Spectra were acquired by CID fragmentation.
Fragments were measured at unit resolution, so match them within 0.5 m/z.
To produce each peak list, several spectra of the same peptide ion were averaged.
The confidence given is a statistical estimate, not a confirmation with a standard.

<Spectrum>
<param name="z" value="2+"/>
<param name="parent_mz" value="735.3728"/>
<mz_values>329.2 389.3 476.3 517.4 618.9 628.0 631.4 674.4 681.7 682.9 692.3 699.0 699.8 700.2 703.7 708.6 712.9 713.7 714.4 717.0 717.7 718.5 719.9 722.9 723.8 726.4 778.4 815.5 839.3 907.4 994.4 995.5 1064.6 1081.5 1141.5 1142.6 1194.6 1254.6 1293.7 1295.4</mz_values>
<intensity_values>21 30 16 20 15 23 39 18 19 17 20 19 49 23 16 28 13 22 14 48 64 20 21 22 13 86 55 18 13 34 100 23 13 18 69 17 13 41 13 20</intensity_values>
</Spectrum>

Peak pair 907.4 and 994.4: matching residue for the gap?
Between the peaks lies a gap of 87.0, matching serine (S), for which the residue mass is 87.0.

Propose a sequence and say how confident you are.
SQLFSEFNQTIR
Probability correct: 0.99

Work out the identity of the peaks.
[(994.4, "y8"), (726.4, "precursor-H2O++"), (1141.5, "y9"), (778.4, "y6"), (1254.6, "y10"), (631.4, "y5"), (907.4, "y7"), (389.3, "y3"), (995.5, "y8 isotope"), (628.0, "y10++"), (329.2, "b3"), (692.3, "b6"), (517.4, "y4"), (1081.5, "b9"), (1142.6, "y9 isotope"), (476.3, "b4"), (618.9, "y10-H2O++"), (839.3, "b7")]